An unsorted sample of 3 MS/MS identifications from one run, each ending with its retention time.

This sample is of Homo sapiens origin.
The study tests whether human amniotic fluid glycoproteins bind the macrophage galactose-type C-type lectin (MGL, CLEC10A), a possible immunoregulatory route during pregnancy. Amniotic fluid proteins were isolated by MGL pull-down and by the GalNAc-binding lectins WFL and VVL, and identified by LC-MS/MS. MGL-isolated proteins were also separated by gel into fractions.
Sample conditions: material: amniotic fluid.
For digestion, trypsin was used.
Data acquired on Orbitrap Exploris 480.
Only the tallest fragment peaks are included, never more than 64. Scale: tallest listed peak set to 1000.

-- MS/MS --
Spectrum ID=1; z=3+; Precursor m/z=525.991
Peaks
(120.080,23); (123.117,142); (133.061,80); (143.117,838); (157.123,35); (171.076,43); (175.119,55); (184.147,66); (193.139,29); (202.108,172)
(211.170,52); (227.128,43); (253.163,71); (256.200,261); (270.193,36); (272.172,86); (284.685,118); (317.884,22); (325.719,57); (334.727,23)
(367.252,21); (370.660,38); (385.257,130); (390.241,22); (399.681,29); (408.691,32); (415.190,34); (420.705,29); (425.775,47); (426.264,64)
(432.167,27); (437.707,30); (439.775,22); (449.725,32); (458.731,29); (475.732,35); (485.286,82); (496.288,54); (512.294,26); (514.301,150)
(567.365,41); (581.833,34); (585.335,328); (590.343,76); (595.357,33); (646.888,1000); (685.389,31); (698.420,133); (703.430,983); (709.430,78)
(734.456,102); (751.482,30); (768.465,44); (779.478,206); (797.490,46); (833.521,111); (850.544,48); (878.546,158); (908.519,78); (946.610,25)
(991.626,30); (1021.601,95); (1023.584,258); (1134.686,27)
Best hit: (+57.02)-LLLRPEVLAEIPR
ID confidence: fairly high
Lower-ranked matches: none
Peak labels:
175.119 → y1
272.172 → y2
385.257 → y3
514.301 → y4
585.335 → y5
698.420 → y6
797.490 → y7
1023.584 → y9
512.294 → y9²⁺
590.343 → y10²⁺
646.888 → y11²⁺
703.430 → y12²⁺
325.719 → b5²⁺
779.478 → b6
390.241 → b6²⁺
878.546 → b7
439.775 → b7²⁺
991.626 → b8
496.288 → y4-H2O
908.519 → y8-H2O
581.833 → y10-NH3²⁺
143.117 → a1
256.200 → a2
751.482 → a6
270.193 → int LR
tR = 31.0 min

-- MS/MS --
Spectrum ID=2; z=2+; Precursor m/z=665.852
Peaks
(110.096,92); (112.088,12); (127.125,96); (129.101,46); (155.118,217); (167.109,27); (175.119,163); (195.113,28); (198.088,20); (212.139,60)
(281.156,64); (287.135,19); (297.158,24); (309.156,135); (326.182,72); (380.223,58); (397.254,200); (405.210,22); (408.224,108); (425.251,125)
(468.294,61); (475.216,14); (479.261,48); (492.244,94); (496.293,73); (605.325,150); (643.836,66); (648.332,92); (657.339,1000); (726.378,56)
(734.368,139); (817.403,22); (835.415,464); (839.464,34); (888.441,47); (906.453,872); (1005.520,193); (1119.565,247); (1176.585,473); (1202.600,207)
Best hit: (+26.02)-KGNVATEISTER
ID confidence: fairly high
Lower-ranked matches: none
Peak labels:
175.119 → y1
405.210 → y3
492.244 → y4
605.325 → y5
734.368 → y6
835.415 → y7
906.453 → y8
1005.520 → y9
1119.565 → y10
1176.585 → y11
155.118 → b1
212.139 → b2
326.182 → b3
425.251 → b4
496.293 → b5
726.378 → b7
839.464 → b8
287.135 → y2-NH3
475.216 → y4-NH3
817.403 → y7-H2O
888.441 → y8-H2O
195.113 → b2-NH3
309.156 → b3-NH3
408.224 → b4-NH3
479.261 → b5-NH3
127.125 → a1
397.254 → a4
468.294 → a5
657.339 → prec-NH3²⁺
112.088 → Imm-R-NH3
tR = 11.9 min

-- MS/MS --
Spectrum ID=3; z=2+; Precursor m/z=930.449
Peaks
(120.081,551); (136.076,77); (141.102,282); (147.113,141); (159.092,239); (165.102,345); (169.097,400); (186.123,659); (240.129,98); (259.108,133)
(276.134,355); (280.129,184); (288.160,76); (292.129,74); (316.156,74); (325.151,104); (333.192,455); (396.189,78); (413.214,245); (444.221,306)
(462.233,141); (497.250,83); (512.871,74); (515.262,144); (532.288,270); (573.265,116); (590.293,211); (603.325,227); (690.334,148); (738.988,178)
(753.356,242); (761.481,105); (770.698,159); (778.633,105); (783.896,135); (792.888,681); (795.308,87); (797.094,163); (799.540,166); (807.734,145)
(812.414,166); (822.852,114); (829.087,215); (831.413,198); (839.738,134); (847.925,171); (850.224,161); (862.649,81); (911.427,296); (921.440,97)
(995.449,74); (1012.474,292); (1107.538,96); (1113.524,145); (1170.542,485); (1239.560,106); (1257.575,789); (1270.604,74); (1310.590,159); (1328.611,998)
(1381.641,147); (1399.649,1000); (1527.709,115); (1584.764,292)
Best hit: FQK(+57.02)AASGTTGTYQEWK
ID confidence: fairly high
Lower-ranked matches: none
Peak labels:
147.113 → y1
333.192 → y2
462.233 → y3
590.293 → y4
753.356 → y5
911.427 → y7
1012.474 → y8
1113.524 → y9
1170.542 → y10
1257.575 → y11
1328.611 → y12
1399.649 → y13
1584.764 → y14
792.888 → y14²⁺
276.134 → b2
532.288 → b4
603.325 → b5
1107.538 → b11
1270.604 → b12
1527.709 → b14
573.265 → y4-NH3
995.449 → y8-NH3
1239.560 → y11-H2O
1310.590 → y12-H2O
259.108 → b2-NH3
444.221 → b3-NH3
515.262 → b4-NH3
1381.641 → b13-NH3
921.440 → prec-H2O²⁺
292.129 → int YQ
120.081 → Imm-F
136.076 → Imm-Y
159.092 → Imm-W
tR = 12.8 min